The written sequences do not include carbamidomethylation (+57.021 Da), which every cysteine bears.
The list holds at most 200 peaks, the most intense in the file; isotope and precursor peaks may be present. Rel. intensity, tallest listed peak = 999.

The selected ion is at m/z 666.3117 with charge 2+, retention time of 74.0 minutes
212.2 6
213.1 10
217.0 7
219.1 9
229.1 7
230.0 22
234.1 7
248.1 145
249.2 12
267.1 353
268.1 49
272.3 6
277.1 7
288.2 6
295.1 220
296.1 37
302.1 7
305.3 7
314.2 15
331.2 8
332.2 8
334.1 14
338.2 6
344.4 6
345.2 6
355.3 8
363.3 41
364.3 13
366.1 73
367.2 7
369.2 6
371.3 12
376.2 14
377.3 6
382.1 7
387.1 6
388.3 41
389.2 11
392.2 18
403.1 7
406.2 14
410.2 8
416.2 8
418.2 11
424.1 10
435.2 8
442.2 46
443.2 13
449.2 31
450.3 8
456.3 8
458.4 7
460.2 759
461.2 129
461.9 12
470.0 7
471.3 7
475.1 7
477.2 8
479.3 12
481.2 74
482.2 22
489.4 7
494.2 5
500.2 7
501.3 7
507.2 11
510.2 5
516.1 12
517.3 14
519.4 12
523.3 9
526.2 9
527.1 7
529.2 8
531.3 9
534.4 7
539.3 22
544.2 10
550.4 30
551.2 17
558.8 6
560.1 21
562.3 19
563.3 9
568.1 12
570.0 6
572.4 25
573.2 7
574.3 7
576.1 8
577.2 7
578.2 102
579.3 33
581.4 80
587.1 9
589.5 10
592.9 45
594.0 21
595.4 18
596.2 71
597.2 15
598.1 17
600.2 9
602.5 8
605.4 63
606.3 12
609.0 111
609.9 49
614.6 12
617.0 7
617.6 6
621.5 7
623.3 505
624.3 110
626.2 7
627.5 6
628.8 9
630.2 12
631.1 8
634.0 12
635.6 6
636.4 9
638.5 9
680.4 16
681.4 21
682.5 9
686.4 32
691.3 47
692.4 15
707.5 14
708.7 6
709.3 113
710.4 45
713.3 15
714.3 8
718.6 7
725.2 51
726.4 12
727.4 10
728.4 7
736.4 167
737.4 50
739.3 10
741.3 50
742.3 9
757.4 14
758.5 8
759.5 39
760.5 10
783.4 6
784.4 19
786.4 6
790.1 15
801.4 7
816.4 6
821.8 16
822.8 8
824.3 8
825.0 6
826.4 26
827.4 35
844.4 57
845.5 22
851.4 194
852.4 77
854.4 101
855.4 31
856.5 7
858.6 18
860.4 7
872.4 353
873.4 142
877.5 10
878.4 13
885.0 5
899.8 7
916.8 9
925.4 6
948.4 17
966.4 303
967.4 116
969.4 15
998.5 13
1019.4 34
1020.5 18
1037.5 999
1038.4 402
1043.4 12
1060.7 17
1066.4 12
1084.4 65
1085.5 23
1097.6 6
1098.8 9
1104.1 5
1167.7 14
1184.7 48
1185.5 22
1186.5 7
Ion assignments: 248.1 is y2 +TK; 363.3 is y3 +D; 460.2 is y4 +P; 623.3 is y5 +Y; 736.4 is y6 +L; 851.4 is y7 +D; 966.4 is y8 +D; 1037.5 is y9 +A; 592.9 is y10^2 +F; 295.1 is b2 +FF; 366.1 is b3 +A; 481.2 is b4 +D; 596.2 is b5 +D; 709.3 is b6 +L; 872.4 is b7 +Y; 1084.4 is b9 +PD; 1185.5 is b10 +T; 230.0 is y2-18; 442.2 is y4-18; 1019.4 is y9-18; 578.2 is b5-18; 691.3 is b6-18; 854.4 is b7-18; 267.1 is a2; 681.4 is a6; 844.4 is a7; 364.3 is y3 iso1; 367.2 is b3 iso1; 443.2 is y4-18 iso1; 461.2 is y4 iso1; 482.2 is b4 iso1; 579.3 is b5-18 iso1; 597.2 is b5 iso1; 624.3 is y5 iso1; 692.4 is b6-18 iso1; 710.4 is b6 iso1; 737.4 is y6 iso1; 852.4 is y7 iso1; 855.4 is b7-18 iso1; 873.4 is b7 iso1; 967.4 is y8 iso1; 1020.5 is y9-18 iso1; 1038.4 is y9 iso1; 1085.5 is b9 iso1; 1186.5 is b10 iso1
Candidate peptides:
1. FFADDLYPDTK: very strong, 99%
Molecular formula: C63H86N12O20
Error: +0.5 ppm
Bond coverage: 10 of 10
Protein: Protein p97 cilium adhesin (P97, Q601L9)
Measured neutral mass: 1330.609 Da

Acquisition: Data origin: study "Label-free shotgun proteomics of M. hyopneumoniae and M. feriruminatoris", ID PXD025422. Species listed for the study: Mesomycoplasma hyopneumoniae 232 and Mycoplasma feriruminatoris. Sample details: strain: 232; material: cells; medium: Hayflick medium without glucose with 0.5% sodium pyruvate; time: 48 h growth. The proteins had been digested by trypsin. Instrument: LTQ Orbitrap Velos (fragmentation by CID). Fragment masses are of low resolution, good to about 0.5 m/z.